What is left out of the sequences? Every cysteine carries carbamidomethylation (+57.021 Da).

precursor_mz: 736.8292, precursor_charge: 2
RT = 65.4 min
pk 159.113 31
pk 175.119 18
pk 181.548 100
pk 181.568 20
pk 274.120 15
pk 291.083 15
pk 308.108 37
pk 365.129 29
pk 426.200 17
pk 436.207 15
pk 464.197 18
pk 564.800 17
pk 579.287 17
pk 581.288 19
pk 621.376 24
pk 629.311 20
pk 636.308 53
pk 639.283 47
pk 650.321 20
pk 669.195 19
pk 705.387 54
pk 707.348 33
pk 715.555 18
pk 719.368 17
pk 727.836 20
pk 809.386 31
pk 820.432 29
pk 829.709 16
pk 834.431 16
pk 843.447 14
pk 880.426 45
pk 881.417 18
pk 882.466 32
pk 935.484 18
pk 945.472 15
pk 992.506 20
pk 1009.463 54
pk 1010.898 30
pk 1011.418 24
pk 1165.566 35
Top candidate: FCGVEAAVSEM[+15.9949]TR
Confidence: 99%
Other contenders: none found
Modifications: oxidation on M11; Molecular formula: C60H97N17O22S2; Calculated monoisotopic mass: 1471.6436 Da; Backbone bonds with an ion: 7 of 12; Protein's organism: Mus musculus; Observed mass: 1471.644 Da
Assigned peaks:
175.12 y_1
639.28 y_5
809.39 y_7
880.43 y_8
1009.46 y_9
1165.57 y_11
308.11 b_2
365.13 b_3
464.20 b_4
945.47 y_9-CH4SO
727.84 prec-H2O^2

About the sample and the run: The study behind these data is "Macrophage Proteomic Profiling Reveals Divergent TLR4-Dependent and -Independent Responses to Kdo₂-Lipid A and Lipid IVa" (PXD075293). Sample origin: Mus musculus. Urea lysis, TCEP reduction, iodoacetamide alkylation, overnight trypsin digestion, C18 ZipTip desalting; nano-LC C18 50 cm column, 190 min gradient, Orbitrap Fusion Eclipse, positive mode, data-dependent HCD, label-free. The proteins had been digested by trypsin. Which fragmentation method? HCD.